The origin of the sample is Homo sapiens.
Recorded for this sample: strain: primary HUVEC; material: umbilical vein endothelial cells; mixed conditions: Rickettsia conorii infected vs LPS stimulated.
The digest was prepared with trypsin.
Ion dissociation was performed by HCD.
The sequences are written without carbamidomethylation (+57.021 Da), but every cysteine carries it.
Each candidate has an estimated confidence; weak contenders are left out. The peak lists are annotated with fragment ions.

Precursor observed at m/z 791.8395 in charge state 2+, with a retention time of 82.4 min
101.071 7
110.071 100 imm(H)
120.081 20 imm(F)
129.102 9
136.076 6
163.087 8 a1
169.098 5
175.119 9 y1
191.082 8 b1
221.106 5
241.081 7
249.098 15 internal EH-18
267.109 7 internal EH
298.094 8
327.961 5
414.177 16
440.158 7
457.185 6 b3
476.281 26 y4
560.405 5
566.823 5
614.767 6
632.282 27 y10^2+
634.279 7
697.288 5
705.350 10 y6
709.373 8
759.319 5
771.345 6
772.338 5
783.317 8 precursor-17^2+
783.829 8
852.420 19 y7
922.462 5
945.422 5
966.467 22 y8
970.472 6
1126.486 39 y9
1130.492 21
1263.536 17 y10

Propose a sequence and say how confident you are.
[Carbamyl]-FEHCNFNDVTTR, firm, 99%

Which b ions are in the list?
b1 and b3.

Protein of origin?
CD59 glycoprotein (CD59, P13987), residues 67 to 78.